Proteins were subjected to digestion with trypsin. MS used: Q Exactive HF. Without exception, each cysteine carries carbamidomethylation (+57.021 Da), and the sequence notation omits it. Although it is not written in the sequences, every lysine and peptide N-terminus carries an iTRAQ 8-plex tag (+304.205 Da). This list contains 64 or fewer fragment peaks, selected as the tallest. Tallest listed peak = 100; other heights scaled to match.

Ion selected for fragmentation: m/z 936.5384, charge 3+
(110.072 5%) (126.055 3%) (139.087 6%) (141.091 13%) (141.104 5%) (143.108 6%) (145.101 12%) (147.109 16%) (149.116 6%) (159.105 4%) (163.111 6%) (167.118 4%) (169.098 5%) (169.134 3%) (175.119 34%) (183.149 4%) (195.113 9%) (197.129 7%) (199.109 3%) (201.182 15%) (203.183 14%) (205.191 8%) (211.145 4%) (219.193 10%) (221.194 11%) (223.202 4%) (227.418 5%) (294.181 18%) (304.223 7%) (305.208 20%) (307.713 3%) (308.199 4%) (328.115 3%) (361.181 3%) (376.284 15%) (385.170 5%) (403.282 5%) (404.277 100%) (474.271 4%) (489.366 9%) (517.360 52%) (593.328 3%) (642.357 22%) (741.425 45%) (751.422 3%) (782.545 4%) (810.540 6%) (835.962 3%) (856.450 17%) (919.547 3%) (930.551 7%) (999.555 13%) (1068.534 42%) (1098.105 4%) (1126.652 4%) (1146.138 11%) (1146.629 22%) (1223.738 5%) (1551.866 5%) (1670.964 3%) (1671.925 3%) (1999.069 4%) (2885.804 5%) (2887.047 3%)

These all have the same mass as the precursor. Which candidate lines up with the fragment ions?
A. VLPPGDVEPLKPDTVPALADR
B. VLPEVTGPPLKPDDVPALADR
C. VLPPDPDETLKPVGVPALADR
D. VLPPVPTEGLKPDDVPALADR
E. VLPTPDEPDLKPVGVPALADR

Answer D: VLPPVPTEGLKPDDVPALADR. Count the b and y ions that match: 8 for A, 10 for B, 8 for C, 14 for D and 8 for E.

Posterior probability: 99%
Marked peaks: b1 404.277; b2 517.360; y7 741.425; y10 1068.534; y1 175.119; y6 642.357; internal PPV 294.181; y8 856.450; a1 376.284; y16²⁺ 999.555; y19²⁺ 1146.138; internal PP 195.113; a2 489.366; p-H2O³⁺ 930.551; internal PV 197.129; b5 810.540; internal PA 169.098; internal PTEG 385.170; internal LP 211.145; a5 782.545; internal PP-CO 167.118; y4 474.271; internal LP-CO 183.149; internal LPP 308.199; y13 1670.964; internal PV-CO 169.134; y13²⁺ 835.962; internal PT 199.109; internal PDD 328.115; y3 361.181